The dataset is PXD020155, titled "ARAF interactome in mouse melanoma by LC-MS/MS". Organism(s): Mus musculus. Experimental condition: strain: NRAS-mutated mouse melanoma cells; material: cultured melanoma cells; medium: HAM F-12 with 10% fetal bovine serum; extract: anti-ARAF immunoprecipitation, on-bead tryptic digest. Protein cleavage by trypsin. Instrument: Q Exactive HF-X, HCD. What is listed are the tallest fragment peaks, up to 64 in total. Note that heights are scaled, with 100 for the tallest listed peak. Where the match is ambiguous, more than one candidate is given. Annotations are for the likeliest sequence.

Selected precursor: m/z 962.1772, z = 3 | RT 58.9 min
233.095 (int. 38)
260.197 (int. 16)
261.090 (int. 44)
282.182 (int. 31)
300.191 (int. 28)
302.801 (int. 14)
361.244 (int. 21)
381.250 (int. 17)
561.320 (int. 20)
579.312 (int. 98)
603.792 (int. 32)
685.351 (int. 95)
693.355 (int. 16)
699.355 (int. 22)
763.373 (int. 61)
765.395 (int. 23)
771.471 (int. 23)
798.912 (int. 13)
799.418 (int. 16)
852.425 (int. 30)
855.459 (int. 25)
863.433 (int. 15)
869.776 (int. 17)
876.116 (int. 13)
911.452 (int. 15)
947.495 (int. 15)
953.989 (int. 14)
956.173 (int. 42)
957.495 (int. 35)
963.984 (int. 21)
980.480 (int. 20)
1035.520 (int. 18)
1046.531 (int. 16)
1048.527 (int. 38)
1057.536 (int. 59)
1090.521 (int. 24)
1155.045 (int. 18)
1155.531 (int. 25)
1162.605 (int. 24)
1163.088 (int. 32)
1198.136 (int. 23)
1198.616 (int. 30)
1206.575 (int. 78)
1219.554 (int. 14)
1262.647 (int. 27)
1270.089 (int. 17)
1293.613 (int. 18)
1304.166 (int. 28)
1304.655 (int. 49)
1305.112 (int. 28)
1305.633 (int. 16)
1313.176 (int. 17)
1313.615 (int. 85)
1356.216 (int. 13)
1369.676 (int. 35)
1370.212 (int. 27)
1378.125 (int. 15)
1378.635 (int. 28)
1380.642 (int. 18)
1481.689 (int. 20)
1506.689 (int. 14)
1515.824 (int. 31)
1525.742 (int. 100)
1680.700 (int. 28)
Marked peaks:
260.20 y2 +IK
361.24 y3 +T
561.32 y5 +AE
771.47 y7 +PI
1515.82 y15
685.35 b11++
798.91 b14++ +GAV
855.46 b15++ +I
1057.54 b19++
1162.61 b21++ +PI
1198.14 b22++ +A
1262.65 b23++ +E
1313.18 b24++ +T
579.31 y11-H2O++
1356.22 y25-NH3++
1048.53 b19-H2O++
1304.17 b24-H2O++
1304.66 b24-NH3++
956.17 p-H2O+++
282.18 internal PIA
300.19 internal VIS
799.42 b14++ 13C
Likeliest peptide: RVETSQHFRIDGAVISESTPIAETIK
Chance of being right: 90%
Mods: none | Formula: C125H206N36O42 | Calculated monoisotopic mass: 2883.5090 Da | Precursor mass error: +0.3 ppm | Bonds covered: 8 of 25 | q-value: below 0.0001 | Measured neutral mass: 2883.510 Da | Order not fixed by the main ion series: R1-D11, G12-V14, S16-T19, P20-I21, I25-K26
Further peaks fit a co-eluting peptide: MESTEENEDRLATSSPEQSWPSTFK [z=3] - b2 261.09, y6 765.40, y7 852.43, y8 980.48, y10 1206.58, y11 1293.61, y12 1380.64, y13 1481.69, b15 1680.70